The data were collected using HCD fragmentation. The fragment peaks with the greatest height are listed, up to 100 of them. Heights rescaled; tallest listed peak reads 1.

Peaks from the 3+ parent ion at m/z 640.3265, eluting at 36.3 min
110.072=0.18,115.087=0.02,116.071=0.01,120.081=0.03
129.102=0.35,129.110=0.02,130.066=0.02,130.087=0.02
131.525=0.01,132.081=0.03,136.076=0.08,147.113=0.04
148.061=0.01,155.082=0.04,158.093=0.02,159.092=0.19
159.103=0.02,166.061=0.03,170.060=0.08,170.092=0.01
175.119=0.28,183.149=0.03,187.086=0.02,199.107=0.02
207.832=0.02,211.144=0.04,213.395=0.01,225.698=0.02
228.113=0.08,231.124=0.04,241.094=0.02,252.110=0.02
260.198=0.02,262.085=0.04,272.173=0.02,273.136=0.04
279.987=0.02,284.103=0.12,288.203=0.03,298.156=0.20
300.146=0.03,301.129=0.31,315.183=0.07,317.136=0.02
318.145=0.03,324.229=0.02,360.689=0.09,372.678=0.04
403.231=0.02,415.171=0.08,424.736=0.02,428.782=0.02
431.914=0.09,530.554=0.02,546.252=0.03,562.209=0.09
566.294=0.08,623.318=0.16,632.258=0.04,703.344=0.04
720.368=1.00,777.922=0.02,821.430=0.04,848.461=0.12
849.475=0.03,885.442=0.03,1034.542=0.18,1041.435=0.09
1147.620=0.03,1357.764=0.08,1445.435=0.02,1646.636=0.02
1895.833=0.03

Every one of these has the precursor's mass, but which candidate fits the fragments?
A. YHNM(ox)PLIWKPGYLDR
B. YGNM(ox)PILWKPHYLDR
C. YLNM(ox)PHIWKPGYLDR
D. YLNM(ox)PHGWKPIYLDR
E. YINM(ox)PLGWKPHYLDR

Choice A, YHNM(ox)PLIWKPGYLDR.

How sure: confident
Peaks accounted for: immonium H = 110.072; immonium Y = 136.076; internal PG = 155.082; y1-NH3 = 158.093; immonium W = 159.092; y1 = 175.119; internal PL-CO = 183.149; internal PL = 211.144; internal HN = 252.110; internal NM(ox) = 262.085; a2 = 273.136; b2 = 301.129; internal WK = 315.183; internal PGY = 318.145; internal PLI = 324.229; y6(2+) = 360.689; y3 = 403.231; b3 = 415.171; y7(2+) = 424.736; b4 = 562.209; y4 = 566.294; y5 = 623.318; y6-NH3 = 703.344; y6 = 720.368; b7-CH4SO = 821.430; y7 = 848.461; y8 = 1034.542; y9 = 1147.620; y11 = 1357.764